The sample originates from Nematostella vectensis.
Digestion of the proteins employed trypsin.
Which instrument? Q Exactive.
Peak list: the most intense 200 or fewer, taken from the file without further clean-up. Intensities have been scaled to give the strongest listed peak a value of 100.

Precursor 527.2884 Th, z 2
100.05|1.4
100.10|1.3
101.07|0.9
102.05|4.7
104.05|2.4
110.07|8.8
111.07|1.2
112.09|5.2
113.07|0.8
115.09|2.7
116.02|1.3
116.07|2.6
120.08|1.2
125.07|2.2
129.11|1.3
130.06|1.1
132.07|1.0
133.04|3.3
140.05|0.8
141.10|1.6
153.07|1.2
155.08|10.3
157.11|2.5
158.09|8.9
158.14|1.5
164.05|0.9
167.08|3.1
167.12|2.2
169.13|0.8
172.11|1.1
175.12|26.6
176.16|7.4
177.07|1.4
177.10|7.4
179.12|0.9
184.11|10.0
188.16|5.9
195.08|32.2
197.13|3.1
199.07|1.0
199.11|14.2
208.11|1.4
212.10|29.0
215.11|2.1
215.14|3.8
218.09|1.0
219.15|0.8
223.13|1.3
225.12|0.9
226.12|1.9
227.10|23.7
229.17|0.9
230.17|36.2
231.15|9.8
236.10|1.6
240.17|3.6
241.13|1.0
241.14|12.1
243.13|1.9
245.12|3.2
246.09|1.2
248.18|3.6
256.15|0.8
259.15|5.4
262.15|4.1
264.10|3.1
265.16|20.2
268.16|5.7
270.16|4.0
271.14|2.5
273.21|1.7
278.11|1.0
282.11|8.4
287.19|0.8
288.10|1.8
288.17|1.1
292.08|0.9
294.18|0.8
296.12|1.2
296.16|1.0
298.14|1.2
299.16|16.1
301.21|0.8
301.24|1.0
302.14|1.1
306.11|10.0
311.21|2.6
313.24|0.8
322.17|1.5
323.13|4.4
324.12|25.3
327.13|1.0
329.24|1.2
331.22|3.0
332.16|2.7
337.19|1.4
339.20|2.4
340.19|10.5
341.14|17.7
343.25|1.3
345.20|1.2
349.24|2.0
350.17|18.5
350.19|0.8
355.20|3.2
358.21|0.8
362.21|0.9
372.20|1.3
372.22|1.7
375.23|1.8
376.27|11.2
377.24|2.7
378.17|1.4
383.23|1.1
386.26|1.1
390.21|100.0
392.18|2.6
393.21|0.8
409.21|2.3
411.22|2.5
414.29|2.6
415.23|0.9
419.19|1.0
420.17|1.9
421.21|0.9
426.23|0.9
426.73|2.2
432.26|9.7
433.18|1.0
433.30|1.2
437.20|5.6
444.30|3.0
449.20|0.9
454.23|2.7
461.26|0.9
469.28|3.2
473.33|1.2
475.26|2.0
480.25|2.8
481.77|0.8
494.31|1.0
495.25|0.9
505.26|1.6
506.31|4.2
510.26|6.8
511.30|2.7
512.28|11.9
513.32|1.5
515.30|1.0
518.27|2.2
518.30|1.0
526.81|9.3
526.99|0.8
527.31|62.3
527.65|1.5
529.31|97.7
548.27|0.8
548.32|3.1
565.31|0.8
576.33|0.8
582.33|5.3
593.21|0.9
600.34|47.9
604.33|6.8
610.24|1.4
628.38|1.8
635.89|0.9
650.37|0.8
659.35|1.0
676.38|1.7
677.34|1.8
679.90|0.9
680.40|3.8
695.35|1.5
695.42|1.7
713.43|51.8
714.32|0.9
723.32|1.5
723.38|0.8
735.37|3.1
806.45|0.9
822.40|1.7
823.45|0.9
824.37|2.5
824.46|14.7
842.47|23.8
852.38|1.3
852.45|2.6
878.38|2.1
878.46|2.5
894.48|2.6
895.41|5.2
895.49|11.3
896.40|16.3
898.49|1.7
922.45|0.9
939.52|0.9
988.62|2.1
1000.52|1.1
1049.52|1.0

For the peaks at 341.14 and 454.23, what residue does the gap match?
The two peaks differ by 113.09; this matches leucine or isoleucine (L/I), residue mass 113.08.

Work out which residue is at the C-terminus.
That is arginine (R).

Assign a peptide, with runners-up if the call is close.
NPELAPGISR (0.99)

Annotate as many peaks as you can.
- 175.12: y(1)
- 262.15: y(2)
- 375.23: y(3)
- 432.26: y(4)
- 529.31: y(5)
- 265.16: y(5)++
- 600.34: y(6)
- 713.43: y(7)
- 842.47: y(8)
- 939.52: y(9)
- 212.10: b(2)
- 341.14: b(3)
- 454.23: b(4)
- 157.11: y(1)-H2O
- 158.09: y(1)-NH3
- 245.12: y(2)-NH3
- 358.21: y(3)-NH3
- 415.23: y(4)-NH3
- 511.30: y(5)-H2O
- 512.28: y(5)-NH3
- 582.33: y(6)-H2O
- 695.42: y(7)-H2O
- 824.46: y(8)-H2O
- 461.26: y(9)-H2O++
- 195.08: b(2)-NH3
- 323.13: b(3)-H2O
- 324.12: b(3)-NH3
- 437.20: b(4)-NH3
- 184.11: a(2)
- 426.23: a(4)
- 155.08: int. PG
- 199.11: int. PE-CO
- 215.14: int. EL-CO
- 225.12: int. EL-H2O
- 226.12: int. APG
- 227.10: int. PE
- 243.13: int. EL
- 268.16: int. PGI
- 322.17: int. PEL-H2O
- 339.20: int. LAPG
- 340.19: int. PEL
- 355.20: int. PGIS
- 411.22: int. PELA
- 102.05: immonium E
- 112.09: immonium R-NH3
- 129.11: immonium R

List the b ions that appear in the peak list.
b2, b3 and b4.